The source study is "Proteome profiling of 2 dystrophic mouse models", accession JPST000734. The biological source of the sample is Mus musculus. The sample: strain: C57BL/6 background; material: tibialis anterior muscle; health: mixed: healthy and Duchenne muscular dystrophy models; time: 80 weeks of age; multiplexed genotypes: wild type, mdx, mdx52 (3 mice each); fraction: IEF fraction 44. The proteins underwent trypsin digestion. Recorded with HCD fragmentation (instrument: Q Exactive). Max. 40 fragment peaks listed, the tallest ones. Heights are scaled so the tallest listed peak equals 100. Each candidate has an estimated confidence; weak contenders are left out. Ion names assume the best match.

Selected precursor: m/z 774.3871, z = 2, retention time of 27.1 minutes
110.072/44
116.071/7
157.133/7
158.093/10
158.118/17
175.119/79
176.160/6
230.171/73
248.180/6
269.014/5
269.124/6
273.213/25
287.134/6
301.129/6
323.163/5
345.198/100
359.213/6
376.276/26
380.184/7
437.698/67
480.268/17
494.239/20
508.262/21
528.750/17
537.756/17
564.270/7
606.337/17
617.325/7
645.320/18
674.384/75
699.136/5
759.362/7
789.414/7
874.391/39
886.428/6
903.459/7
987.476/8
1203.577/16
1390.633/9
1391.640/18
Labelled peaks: 175.119 (y(1) +R), 674.384 (y(6)), 789.414 (y(7) +D), 903.459 (y(8) +N), 1203.577 (y(10) +YH), 345.198 (b(1) +(tmt)-D), 508.262 (b(2) +Y), 645.320 (b(3) +H), 759.362 (b(4) +N), 874.391 (b(5) +D), 437.698 (b(5)²⁺), 987.476 (b(6) +L), 494.239 (b(6)²⁺), 537.756 (b(7)²⁺ +S), 158.093 (y(1)-NH3), 287.134 (y(2)-NH3), 886.428 (y(8)-NH3), 528.750 (b(7)-H2O²⁺), 564.270 (b(8)-H2O²⁺), 480.268 (a(2)), 617.325 (a(3)), 301.129 (int(YH)), 110.072 (immonium H), 230.171 (tag ion)
Best match: (tmt)-DYHNDLSAVER
Confidence in the match: 99%
PTMs: a TMT 6/10/11-plex tag on the N-terminus
Formula: C63[13C]4H103N18[15N]O23
Theoretical neutral mass: 1546.7579 Da
Share of listed intensity explained: 79%
Backbone bonds with an ion: 8 of 10
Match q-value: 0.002
Protein match: Kelch-like protein 22 (Klhl22, Q99JN2)
Residues: 408-418
Neutral mass: 1546.760 Da